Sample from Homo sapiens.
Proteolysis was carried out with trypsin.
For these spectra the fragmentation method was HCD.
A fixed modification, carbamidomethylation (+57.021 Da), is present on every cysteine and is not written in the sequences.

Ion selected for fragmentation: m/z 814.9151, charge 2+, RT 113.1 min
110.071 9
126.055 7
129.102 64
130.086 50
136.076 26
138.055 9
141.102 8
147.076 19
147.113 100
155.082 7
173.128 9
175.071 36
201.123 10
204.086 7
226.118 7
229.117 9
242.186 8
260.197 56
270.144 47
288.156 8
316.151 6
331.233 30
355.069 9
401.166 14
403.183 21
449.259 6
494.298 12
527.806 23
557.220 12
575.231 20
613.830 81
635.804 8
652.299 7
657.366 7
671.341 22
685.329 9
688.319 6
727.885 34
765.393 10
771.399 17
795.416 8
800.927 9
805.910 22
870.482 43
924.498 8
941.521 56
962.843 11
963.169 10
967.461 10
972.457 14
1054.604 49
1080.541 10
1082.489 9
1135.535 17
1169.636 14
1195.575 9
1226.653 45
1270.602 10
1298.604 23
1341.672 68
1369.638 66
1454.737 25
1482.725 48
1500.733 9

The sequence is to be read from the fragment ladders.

In neutral form, the 2+ precursor at m/z 814.9151 has a mass of 1627.816 Da.

y series | from C-terminus | start H2O + H+ (19.018):
y1 147.113: +128.095 = K
y2 260.197: +113.084 = L/I
y3 331.233: +71.036 = A
y4 494.298: +163.065 = Y
y5 657.366: +163.068 = Y
y7 870.482: +213.116 = possibly G + R, or N + V
y8 941.521: +71.039 = A
y9 1054.604: +113.083 = L/I
y10 1169.636: +115.032 = D
y11 1226.653: +57.017 = G
y12 1341.672: +115.019 = D
From the last y ion to the intact peptide (MH+): 287.15 = possibly M + R

b ions: N-terminus first, starting mass one proton (1.007):
b2 175.071: +174.064 = a gap consistent with S + S
b3 288.156: +113.085 = L/I
b4 403.183: +115.027 = D
b6 575.231: +172.048 = possibly D + G
b7 688.319: +113.088 = L/I
b ion 1135.535: +447.216 = a stretch of undetermined residues
b ion 1298.604: +163.069 = Y
b ion 1369.638: +71.034 = A
b ion 1482.725: +113.087 = L/I
From the final b ion to the whole peptide (MH+ minus water): 128.09 = K

Putting the steps together: [gap 174.064]LDGDLA[gap 213.116]YYALK. This is not a full sequence. Mass does not tell L from I, so L stands for either.

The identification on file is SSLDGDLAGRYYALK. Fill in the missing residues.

SS accounts for the 174.064 gap (calc. 174.064).
GR accounts for the 213.116 gap (calc. 213.123).
The whole peptide comes to 1627.821 Da, against 1627.816 measured.

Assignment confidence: 99%
Peak labels:
y(1): 147.113
y(2): 260.197
y(3): 331.233
y(4): 494.298
y(5): 657.366
y(7): 870.482
y(8): 941.521
y(9): 1054.604
y(9)++: 527.806
y(10): 1169.636
y(11): 1226.653
y(11)++: 613.830
y(12): 1341.672
y(12)++: 671.341
y(13)++: 727.885
y(14)++: 771.399
b(2): 175.071
b(3): 288.156
b(4): 403.183
b(6): 575.231
b(7): 688.319
b(11): 1135.535
b(12): 1298.604
b(13): 1369.638
b(13)++: 685.329
b(14): 1482.725
y(1)-H2O: 129.102
y(1)-NH3: 130.086
y(2)-H2O: 242.186
y(8)-NH3: 924.498
b(3)-H2O: 270.144
b(6)-H2O: 557.220
a(2): 147.076
a(12): 1270.602
parent-H2O++: 805.910
SL-CO internal: 173.128
SL internal: 201.123
LD internal: 229.117
SLD internal: 316.151
LDGD internal: 401.166
imm. Y: 136.076